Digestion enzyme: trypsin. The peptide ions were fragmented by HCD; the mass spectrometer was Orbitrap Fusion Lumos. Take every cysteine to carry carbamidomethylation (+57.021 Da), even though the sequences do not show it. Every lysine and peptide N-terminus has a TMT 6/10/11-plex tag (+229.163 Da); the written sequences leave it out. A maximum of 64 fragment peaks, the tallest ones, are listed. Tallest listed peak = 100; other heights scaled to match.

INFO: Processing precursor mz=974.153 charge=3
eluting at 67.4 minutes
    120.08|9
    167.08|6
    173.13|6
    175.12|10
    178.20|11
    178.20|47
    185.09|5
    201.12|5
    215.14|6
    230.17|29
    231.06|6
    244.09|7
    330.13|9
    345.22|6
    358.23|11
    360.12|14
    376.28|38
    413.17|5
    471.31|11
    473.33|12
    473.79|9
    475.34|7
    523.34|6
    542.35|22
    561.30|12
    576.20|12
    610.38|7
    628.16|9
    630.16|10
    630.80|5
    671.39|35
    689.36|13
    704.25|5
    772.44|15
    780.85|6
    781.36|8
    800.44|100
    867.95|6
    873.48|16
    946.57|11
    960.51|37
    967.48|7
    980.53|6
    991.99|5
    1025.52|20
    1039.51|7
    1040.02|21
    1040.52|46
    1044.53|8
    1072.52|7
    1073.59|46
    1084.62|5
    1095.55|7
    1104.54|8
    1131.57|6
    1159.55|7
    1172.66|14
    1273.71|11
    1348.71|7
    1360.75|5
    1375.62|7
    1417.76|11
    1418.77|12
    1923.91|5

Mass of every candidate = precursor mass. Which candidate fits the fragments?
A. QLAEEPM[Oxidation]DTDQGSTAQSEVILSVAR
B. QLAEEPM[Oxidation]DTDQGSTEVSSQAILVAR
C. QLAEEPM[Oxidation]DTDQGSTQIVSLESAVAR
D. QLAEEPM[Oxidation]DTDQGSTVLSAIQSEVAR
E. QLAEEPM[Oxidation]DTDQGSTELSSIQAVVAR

The peptide is QLAEEPM[Oxidation]DTDQGSTVLSAIQSEVAR (D).

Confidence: firm
Peak annotations:
y1: 175.12
y3: 345.22
y5: 561.30
y6: 689.36
y8: 873.48
y9: 960.51
y10: 1073.59
y11: 1172.66
y12: 1273.71
y13: 1360.75
y14: 1417.76
b1: 358.23
b2: 471.31
b3: 542.35
b4: 671.39
b5: 800.44
b7: 1044.53
b8: 1159.55
b10: 1375.62
b7-CH4SO: 980.53
b8-CH4SO: 1095.55
a5: 772.44
internal-TV-CO: 173.13
internal-TV: 201.12
internal-DQ: 244.09
internal-AEE: 330.13
internal-PM[Oxidation]D: 360.12
internal-PM[Oxidation]DTD: 576.20
internal-PM[Oxidation]DTDQ: 704.25
intact tag: 230.17
y14 M+1: 1418.77